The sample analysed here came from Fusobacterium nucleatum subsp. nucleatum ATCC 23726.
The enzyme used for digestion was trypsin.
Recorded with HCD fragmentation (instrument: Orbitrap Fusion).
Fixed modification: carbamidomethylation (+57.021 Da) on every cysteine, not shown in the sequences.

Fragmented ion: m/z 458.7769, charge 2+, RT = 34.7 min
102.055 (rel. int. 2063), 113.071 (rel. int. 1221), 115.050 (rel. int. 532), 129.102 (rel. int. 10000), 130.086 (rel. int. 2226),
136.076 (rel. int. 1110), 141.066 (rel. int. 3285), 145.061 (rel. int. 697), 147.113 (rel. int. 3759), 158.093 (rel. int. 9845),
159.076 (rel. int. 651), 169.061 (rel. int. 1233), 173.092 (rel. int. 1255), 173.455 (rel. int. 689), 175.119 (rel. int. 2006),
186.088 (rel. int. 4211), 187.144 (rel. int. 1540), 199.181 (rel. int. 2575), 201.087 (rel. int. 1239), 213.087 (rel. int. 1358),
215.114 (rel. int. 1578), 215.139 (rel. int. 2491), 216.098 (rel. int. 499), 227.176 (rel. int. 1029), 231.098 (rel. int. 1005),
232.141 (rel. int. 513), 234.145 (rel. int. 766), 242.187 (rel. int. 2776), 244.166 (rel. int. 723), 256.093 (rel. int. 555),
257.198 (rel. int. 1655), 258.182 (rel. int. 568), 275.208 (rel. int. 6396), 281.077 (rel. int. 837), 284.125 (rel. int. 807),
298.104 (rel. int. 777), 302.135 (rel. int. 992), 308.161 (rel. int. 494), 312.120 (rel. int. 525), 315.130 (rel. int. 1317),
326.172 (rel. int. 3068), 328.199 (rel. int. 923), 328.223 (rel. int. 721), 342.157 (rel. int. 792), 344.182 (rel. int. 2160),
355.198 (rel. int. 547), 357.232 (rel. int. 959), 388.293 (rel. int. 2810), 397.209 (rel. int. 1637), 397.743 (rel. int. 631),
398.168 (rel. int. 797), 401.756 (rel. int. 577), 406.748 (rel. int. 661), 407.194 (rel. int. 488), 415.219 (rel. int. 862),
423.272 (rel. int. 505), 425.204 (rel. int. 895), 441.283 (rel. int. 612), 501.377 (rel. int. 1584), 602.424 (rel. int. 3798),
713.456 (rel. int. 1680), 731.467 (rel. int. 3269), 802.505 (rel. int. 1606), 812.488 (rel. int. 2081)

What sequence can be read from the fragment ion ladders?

The precursor, m/z 458.7769 with charge state 2+, has neutral mass 915.539 Da.

Stepping through the y ions from the C-terminus, beginning from water plus a proton (19.018):
y1 147.113: +128.095 = K
y2 275.208: +128.095 = K
y3 388.293: +113.085 = L/I
y4 501.377: +113.084 = L/I
y5 602.424: +101.047 = T
y6 731.467: +129.043 = E
y7 802.505: +71.038 = A
Remaining mass between the last y ion and MH+: 114.04 = N

b ladder as read from the N-terminus, with a proton (1.007) as the base:
b2 186.088: +185.081 = a gap consistent with A + N, or G + Q
b3 315.130: +129.042 = E

The matched sequence, NAETLIKK, has a theoretical mass of 915.539 Da. The mass differences alone cannot distinguish L from I.

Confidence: confident, 99%
Assignments: y1 147.113, y2 275.208, y3 388.293, y4 501.377, y5 602.424, y6 731.467, y7 802.505, y7^2 401.756, b2 186.088, b3 315.130, y1-H2O 129.102, y1-NH3 130.086, y2-H2O 257.198, y2-NH3 258.182, y6-H2O 713.456, y6-H2O^2 357.232, b2-NH3 169.061, b3-NH3 298.104, b4-H2O 398.168, a2 158.093, internal-AE-CO 173.092, internal-TL-CO 187.144, internal-LI-CO 199.181, internal-AE 201.087, internal-ET-H2O 213.087, internal-TL 215.139, internal-LI 227.176, internal-ET 231.098, internal-IK 242.187, internal-AET-H2O 284.125, internal-AET 302.135, internal-ETL-H2O 326.172, internal-TLI 328.223, internal-ETL 344.182, internal-AETL 415.219, immonium E 102.055